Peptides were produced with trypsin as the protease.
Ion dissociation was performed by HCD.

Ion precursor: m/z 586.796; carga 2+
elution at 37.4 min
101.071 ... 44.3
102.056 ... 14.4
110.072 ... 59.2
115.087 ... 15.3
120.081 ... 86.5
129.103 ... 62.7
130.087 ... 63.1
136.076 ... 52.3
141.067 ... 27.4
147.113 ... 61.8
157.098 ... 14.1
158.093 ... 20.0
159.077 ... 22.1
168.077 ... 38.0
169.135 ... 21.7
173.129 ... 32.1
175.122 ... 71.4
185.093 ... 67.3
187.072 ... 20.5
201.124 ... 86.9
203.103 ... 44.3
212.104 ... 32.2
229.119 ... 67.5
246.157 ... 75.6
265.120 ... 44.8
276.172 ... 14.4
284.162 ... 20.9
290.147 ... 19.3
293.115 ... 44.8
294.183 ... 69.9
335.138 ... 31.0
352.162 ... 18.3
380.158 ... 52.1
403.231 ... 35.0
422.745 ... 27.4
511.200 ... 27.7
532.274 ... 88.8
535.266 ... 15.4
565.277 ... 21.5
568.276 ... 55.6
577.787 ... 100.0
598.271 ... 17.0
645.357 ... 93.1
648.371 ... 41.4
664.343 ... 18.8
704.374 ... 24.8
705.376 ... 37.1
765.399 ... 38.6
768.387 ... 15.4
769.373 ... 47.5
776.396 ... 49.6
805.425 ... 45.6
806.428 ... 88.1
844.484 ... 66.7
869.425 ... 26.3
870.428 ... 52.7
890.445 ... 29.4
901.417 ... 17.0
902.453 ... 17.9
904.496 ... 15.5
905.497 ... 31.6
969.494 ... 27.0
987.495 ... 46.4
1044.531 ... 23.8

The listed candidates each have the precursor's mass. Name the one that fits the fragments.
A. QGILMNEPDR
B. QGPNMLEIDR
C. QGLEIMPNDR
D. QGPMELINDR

Answer: B
In terms of matched b and y ions, the counts are 4 for A, 8 for B, 4 for C and 5 for D.

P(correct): 0.99
Assignments: 175.12: y_1 +R; 290.15: y_2 +D; 403.23: y_3 +I; 532.27: y_4 +E; 645.36: y_5 +L; 776.40: y_6 +M; 890.45: y_7 +N; 987.50: y_8 +P; 969.49: y_8-H2O; 168.08: b_2-H2O; 380.16: b_4-NH3; 511.20: b_5-NH3; 101.07: a_1; 158.09: a_2; 577.79: precursor-H2O^2; 102.06: immonium E